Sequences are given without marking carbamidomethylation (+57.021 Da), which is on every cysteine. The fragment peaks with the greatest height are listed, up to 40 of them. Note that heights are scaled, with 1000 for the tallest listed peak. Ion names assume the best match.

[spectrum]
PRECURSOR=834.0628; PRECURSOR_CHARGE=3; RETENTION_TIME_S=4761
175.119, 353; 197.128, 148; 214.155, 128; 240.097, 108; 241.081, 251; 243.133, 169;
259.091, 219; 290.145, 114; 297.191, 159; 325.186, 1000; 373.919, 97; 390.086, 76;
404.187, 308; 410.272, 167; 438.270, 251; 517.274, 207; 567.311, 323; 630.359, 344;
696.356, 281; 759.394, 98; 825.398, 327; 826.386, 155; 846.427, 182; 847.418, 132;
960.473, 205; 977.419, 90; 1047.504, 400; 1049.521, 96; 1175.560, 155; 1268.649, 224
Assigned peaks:
175.119,y1+
197.128,b2+
241.081,int EE-H2O
243.133,int LE
259.091,int EE
290.145,y2+
297.191,a3+
325.186,b3+
404.187,y3+
410.272,a4+
438.270,b4+
517.274,y4+
567.311,b5+
630.359,y5+
696.356,b6+
759.394,y6+
825.398,b7+
846.427,y7+
960.473,y8+
1047.504,y9+
1049.521,b9-H2O+
1175.560,y10+
ID: (+26)-LGQLEEELEEEQSNSELLNDR - 90%
Mods: an acetaldehyde adduct on the N-terminus | Explained intensity: 85% | Cleavages seen: 16 of 20 | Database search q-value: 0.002 | Protein: Myosin-14 (MYH14, Q7Z406) | Position in protein: 1755-1775 | Taxon: Homo sapiens | Order not fixed by the main ion series: L1-G2, L8-E11

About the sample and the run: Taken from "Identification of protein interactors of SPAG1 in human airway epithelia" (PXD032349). Derived from Homo sapiens. The peptides come from proteins digested with trypsin. Note that the data were acquired on Q Exactive HF with HCD fragmentation.